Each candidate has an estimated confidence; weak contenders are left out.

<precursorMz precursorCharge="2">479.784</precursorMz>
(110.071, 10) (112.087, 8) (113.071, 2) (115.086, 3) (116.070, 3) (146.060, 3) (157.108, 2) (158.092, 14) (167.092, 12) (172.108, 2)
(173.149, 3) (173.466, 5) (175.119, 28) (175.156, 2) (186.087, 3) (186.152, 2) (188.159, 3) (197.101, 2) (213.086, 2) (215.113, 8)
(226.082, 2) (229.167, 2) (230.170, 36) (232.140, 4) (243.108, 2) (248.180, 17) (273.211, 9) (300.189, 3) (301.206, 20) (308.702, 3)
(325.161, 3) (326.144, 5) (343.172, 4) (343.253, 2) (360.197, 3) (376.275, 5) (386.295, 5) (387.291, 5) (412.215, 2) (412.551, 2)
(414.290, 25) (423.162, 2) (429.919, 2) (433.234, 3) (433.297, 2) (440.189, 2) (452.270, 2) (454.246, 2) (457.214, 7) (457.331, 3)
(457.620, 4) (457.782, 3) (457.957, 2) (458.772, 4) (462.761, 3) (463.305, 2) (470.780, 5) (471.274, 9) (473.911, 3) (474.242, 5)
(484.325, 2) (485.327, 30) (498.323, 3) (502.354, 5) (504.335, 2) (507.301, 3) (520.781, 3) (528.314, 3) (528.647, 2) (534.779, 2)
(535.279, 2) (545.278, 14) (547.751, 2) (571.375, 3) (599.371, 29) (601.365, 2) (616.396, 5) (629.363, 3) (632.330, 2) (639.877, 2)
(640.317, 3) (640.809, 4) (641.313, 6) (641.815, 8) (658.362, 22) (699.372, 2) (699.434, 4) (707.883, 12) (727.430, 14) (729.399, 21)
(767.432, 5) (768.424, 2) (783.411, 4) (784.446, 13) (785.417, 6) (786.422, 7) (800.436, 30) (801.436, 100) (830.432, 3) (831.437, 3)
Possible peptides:
* (+229.16)-ALANQGR	99%
Monoisotopic mass: 957.5559 Da; Backbone bonds with an ion: 6 of 6; Protein: Squalene monooxygenase (CTHT_0032780, G0S5A1); Position in protein: 41-47; Taxon: Chaetomium thermophilum; Specificity: one end was not made by the enzyme; Order not fixed by the main ion series: none
Annotated peaks:
175.119 y(1)+
232.140 y(2)+
360.197 y(3)+
474.242 y(4)+
545.278 y(5)+
658.362 y(6)+
301.206 b(1)+
414.290 b(2)+
485.327 b(3)+
599.371 b(4)+
727.430 b(5)+
784.446 b(6)+
157.108 y(1)-H2O+
158.092 y(1)-NH3+
215.113 y(2)-NH3+
343.172 y(3)-NH3+
457.214 y(4)-NH3+
273.211 a(1)+
386.295 a(2)+
457.331 a(3)+
571.375 a(4)+
699.434 a(5)+
470.780 p-H2O++
471.274 p-NH3++
112.087 immonium R-NH3
230.170 tag ion

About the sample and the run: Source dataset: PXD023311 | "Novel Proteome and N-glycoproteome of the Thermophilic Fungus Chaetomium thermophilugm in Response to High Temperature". Source organism: Thermochaetoides thermophila. Experimental condition: strain: CGMCC 3.17990; material: mycelium; medium: CCM medium; time: 3 days growth; temperature: 30, 50 and 55 °C mixed in one TMT set; fraction: 16. The peptides come from proteins digested with trypsin. Note that the data were acquired on Q Exactive Plus with HCD fragmentation.